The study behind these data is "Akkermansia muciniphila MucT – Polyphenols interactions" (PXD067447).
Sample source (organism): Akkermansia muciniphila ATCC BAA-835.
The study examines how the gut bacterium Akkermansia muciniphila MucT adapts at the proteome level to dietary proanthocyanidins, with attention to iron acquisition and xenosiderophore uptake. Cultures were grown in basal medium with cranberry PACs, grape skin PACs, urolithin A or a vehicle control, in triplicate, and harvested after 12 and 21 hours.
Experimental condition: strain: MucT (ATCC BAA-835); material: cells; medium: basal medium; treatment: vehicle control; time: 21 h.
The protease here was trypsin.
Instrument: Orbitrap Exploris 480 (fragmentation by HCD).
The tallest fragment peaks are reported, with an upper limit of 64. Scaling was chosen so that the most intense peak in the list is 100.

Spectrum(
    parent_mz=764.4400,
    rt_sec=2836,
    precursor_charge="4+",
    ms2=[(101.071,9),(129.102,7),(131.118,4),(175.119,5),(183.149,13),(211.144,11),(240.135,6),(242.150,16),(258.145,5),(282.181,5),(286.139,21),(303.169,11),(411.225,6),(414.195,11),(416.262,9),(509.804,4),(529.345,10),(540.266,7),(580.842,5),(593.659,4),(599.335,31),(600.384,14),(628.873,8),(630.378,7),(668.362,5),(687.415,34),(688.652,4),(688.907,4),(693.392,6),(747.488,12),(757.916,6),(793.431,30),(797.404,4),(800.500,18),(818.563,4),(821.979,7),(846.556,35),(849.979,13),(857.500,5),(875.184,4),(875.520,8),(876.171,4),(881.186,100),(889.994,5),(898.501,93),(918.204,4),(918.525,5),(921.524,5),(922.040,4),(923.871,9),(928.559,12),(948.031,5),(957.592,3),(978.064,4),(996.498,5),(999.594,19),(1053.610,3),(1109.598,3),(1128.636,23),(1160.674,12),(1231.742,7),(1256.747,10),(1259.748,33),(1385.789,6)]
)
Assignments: imm. Q 101.071; y1 175.119; int(LP-CO) 183.149; int(LP) 211.144; int(IQ) 242.150; a3 258.145; int(PLA) 282.181; b3 286.139; int(PLAE) 411.225; b4 414.195; y3 416.262; y4 529.345; int(PLAEE) 540.266; b11²⁺ 580.842; y16³⁺ 599.335; y5 600.384; y11²⁺ 628.873; b12²⁺ 630.378; int(PLAEEK) 668.362; y6 687.415; y12²⁺ 693.392; y13²⁺ 757.916; y14²⁺ 793.431; y7 800.500; y15²⁺ 849.979; y24³⁺ 881.186; y16-NH3²⁺ 889.994; y16²⁺ 898.501; y25³⁺ 923.871; y8 928.559; y17²⁺ 948.031; y9 999.594; y10 1128.636; b11 1160.674; b12 1259.748; y12 1385.789
Interpretation: GDIQPGIRLPLVPLAEEKEAQLSALLQR, confident, 99%
Theoretical neutral mass: 3053.7237 Da
Error: +2.3 ppm
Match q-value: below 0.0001
Protein: 4-hydroxy-tetrahydrodipicolinate synthase (dapA, B2UMF2)
Protein positions: 262-289
Order not fixed by the main ion series: G1-I3, P5-L11, L26-Q27